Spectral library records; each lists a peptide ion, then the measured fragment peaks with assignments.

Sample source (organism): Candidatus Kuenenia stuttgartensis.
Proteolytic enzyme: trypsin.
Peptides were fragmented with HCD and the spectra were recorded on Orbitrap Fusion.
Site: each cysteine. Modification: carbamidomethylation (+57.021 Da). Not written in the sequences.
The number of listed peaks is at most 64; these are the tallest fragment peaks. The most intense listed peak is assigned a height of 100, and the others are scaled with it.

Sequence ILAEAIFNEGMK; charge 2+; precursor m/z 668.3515
123.398 4
139.303 4
144.049 14
148.432 5
155.082 4
158.478 4
158.494 5
160.044 6
169.592 4
169.615 5
173.093 6
173.473 7
176.021 11
178.054 36
181.923 4
181.943 5
185.130 5
189.088 8
191.104 9
195.650 4
195.672 6
199.182 50 a(2)
201.088 10
210.026 22
216.099 7
217.083 8
227.177 32 b(2)
228.136 4
228.217 4
229.156 8
247.634 5
264.037 8
268.167 7
269.639 4
272.126 9 int AEA
277.156 5
287.137 6
288.120 4
289.098 5
294.699 5
298.214 9 b(3)
314.172 5 int LAE
323.438 4
326.209 100
335.177 7 y(3)
359.030 10
385.210 11 int LAEA
395.124 4
415.236 5
436.167 5
439.087 9
464.220 4 y(4)
516.255 5
551.773 4
578.263 14 y(5)
703.327 11
725.332 33 y(6)
816.411 9
838.417 22 y(7)
909.455 31 y(8)
930.455 4
1038.497 21 y(9)
1109.535 61 y(10)
1222.619 11 y(11)
ID confidence: 99%

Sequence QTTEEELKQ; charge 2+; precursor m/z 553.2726
123.778 8
129.103 100
130.051 32 y(1)-NH3
131.363 7
131.391 6
135.048 11
139.699 6
140.071 14
147.077 68 y(1)
158.973 7
160.044 7
173.470 8
178.054 22
184.109 11
185.093 25 int TT-H2O
195.077 8
196.429 8
202.120 10 a(2)
203.104 10 int TT
210.026 9
211.833 7
212.104 15 b(2)-H2O
213.088 18 b(2)-NH3
229.114 6
230.115 13 b(2)
231.099 19 int TE
241.083 7 int EE-H2O
242.188 25 int LK
248.407 7
258.146 7 y(2)-NH3
259.094 19 int EE
268.131 7
275.173 68 y(2)
278.115 7
296.126 12
314.136 8 b(3)-NH3
360.142 10 int TEE
370.126 8 int EEE-H2O
372.178 9 int EEL
388.137 10 int EEE
388.257 23 y(3)
407.158 15
425.168 11
442.196 9 b(4)-H2O
443.180 10 b(4)-NH3
471.174 6
489.185 13 int TEEE
499.290 8 y(4)-H2O
517.301 17 y(4)
535.264 8
544.269 41 p-H2O++
571.239 14 b(5)-H2O
602.270 7
628.333 11 y(5)-H2O
646.344 30 y(5)
700.282 60 b(6)-H2O
757.376 8 y(6)-H2O
775.387 17 y(6)
785.372 8
795.356 8
813.366 41 b(7)-H2O
876.435 28 y(7)
941.462 17 b(8)-H2O
977.482 7 y(8)
ID confidence: 99%